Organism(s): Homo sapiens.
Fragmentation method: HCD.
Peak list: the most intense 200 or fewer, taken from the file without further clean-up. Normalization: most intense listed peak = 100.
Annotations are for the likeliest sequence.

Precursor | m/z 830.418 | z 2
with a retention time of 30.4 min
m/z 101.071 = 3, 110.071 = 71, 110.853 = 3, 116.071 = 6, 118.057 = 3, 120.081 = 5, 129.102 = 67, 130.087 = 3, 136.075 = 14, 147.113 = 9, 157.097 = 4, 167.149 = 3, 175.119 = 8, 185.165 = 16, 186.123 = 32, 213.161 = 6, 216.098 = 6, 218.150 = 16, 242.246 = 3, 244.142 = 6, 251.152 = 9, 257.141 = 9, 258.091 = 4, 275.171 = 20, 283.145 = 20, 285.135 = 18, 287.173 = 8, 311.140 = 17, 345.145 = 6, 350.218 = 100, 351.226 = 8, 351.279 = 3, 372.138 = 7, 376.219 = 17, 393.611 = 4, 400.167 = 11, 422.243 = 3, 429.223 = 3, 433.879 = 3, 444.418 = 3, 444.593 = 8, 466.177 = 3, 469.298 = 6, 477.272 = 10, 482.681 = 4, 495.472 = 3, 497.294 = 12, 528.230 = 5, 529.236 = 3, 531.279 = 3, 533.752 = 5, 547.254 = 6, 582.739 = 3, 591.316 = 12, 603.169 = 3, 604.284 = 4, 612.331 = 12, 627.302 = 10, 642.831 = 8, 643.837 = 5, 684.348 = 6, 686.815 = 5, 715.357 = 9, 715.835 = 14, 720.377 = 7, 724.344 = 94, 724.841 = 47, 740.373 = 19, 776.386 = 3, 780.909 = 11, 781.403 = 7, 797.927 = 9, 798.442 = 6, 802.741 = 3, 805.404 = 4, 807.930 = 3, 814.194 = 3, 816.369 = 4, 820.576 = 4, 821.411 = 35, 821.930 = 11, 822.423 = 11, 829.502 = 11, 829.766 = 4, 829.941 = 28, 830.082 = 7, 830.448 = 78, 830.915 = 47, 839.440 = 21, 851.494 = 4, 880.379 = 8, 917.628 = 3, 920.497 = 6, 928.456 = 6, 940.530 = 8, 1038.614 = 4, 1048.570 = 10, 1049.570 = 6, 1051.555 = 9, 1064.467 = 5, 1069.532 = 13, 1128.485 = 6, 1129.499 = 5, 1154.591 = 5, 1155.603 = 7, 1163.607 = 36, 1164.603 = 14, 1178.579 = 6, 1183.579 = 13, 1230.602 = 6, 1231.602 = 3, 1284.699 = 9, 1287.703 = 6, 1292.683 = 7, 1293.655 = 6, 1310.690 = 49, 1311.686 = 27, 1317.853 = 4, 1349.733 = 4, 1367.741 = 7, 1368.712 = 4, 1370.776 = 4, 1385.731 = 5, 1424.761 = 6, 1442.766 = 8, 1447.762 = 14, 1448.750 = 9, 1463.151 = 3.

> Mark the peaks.
101.071 = immonium Q; 110.071 = immonium H; 120.081 = immonium F; 185.165 = a2; 186.123 = int. GK; 213.161 = b2; 216.098 = int. NT; 218.150 = y2; 251.152 = int. LH; 257.141 = int. HF-CO; 275.171 = y3; 285.135 = int. HF; 287.173 = int. TGK; 350.218 = b3; 376.219 = y4; 477.272 = y5; 497.294 = b4; 591.316 = y6; 715.835 = y13-NH3++; 724.344 = y13++; 724.841 = y13++ iso1; 740.373 = b6; 821.411 = y8; 839.440 = b7; 1069.532 = b9; 1183.579 = b10

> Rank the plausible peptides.
VLHFDQVTENTTGKA
Match confidence: almost certain, 99%

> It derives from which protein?
Serpin B3 (SERPINB3, P29508), residues 56 to 70.

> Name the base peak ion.
Identity of m/z 350.218: b3 - the first 3 residues (VLH), charge 1+.

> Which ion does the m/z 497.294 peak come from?
m/z 497.294 is identified as b4, representing the first 4 residues (VLHF), charge 1+.